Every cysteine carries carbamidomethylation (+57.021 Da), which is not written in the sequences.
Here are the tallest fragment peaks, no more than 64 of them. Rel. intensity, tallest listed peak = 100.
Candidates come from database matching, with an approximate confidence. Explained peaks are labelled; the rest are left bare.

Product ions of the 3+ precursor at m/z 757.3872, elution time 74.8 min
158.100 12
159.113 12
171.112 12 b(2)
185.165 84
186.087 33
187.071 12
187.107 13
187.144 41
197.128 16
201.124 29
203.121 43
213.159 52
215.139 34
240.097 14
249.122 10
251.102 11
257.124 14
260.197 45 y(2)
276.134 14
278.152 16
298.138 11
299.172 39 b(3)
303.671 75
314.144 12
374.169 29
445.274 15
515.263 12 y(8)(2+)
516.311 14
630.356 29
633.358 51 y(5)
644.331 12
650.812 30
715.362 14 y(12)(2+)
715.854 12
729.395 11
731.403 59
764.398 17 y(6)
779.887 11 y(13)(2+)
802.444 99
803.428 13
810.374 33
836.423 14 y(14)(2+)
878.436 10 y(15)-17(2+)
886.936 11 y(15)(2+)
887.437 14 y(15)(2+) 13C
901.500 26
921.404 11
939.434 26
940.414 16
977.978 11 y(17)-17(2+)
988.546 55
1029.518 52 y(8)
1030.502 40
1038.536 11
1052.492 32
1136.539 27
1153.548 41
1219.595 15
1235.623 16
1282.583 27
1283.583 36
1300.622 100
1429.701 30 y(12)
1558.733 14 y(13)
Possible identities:
#1 IGQQATIEGETIHQMPFEIK | 99%
Mods: none | Monoisotopic mass: 2269.1413 Da | Bond coverage: 10 of 19 | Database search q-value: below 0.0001 | Source protein: Glycerol dehydrogenase (IGS65_005450, A0AAX1K524) | Location: 325-344 | Species: Streptococcus mutans | Measured neutral mass: 2269.140 Da | Stretches of unproven order: I1-G2, Q4-A5, G9-I12, H13-Q14, P16-E18, I19-K20

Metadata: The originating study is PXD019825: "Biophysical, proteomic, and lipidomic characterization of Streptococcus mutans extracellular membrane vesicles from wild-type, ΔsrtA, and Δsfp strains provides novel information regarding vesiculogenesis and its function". Taxon: Streptococcus mutans serotype C. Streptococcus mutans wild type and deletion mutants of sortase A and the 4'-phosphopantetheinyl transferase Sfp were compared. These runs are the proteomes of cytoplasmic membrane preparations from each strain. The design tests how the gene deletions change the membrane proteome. Recorded for this sample: material: cytoplasmic membrane; medium: Terleckyj defined medium; genotype: wild type. Proteins were digested with trypsin. The experiment used Q Exactive HF as its mass spectrometer.